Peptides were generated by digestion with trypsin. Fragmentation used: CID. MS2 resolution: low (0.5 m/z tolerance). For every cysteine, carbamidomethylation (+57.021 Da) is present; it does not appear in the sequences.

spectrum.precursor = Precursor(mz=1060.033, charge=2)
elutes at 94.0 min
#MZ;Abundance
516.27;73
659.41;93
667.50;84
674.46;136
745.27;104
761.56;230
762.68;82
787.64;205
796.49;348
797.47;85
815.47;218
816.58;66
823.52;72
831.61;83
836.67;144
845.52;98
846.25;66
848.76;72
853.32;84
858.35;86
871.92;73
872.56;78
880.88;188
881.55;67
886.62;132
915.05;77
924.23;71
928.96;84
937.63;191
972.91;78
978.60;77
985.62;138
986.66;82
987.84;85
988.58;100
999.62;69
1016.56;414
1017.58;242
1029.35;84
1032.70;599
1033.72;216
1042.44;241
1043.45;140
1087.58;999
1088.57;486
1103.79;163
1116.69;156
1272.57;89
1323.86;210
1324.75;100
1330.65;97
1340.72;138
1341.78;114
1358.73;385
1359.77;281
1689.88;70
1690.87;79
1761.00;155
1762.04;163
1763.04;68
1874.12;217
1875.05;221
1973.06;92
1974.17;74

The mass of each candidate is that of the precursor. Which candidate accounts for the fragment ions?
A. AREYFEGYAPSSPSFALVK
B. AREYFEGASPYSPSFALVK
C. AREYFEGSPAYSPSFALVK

The peptide is AREYFEGYAPSSPSFALVK (A). Per candidate, the matched b and y ions number 21 for A, 18 for B and 17 for C.

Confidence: secure
What each peak is:
- b5, 667.50
- y7, 761.56
- y7+i, 762.68
- b6, 796.49
- b6+i, 797.47
- y8-NH3, 831.61
- b15^2, 845.52
- y8, 848.76
- b17^2 or y17-H2O^2, 937.63
- a8, 988.58
- b8-NH3, 999.62
- b8, 1016.56
- b8+i, 1017.58
- y10, 1032.70
- y10+i, 1033.72
- b9, 1087.58
- b9+i, 1088.57
- y11, 1103.79
- y13, 1323.86
- y13+i, 1324.75
- b12-H2O, 1340.72
- b12-H2O+i, 1341.78
- b12, 1358.73
- b12+i, 1359.77
- b15, 1689.88
- b15+i, 1690.87
- b16, 1761.00
- b16+i, 1762.04
- b17 or y17-H2O, 1874.12
- b18, 1973.06
- b18+i, 1974.17